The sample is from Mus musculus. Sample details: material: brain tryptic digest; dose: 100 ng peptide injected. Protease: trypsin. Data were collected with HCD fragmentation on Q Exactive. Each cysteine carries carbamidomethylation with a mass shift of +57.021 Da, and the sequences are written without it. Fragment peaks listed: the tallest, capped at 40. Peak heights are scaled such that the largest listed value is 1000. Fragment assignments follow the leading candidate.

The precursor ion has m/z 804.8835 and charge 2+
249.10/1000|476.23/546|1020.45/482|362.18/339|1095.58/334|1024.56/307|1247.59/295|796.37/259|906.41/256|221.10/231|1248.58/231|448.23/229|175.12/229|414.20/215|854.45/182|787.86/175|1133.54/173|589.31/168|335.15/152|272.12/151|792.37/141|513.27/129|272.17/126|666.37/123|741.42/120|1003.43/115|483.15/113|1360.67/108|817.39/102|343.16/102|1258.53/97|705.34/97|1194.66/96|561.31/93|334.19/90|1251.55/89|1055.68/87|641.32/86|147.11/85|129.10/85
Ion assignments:
* 175.12 = y1
* 335.15 = y2
* 448.23 = y3
* 705.34 = y5
* 792.37 = y6
* 906.41 = y7
* 1020.45 = y8
* 1133.54 = y9
* 1247.59 = y10
* 1360.67 = y11
* 249.10 = b2
* 362.18 = b3
* 476.23 = b4
* 589.31 = b5
* 817.39 = b7
* 1003.43 = y8-NH3
* 221.10 = a2
* 334.19 = a3
* 796.37 = parent-NH3²⁺
Top candidate: [Gln->pyro-Glu]-QHLNLNNSEQLCR (0.99)
Modified residues: cyclisation to pyroglutamate on the N-terminus
Calculated monoisotopic mass: 1607.7474 Da
Error: +3.1 ppm
Bonds covered: 10 of 12
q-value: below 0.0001
Residues whose order the peaks leave open: Q1-H2, E9-Q10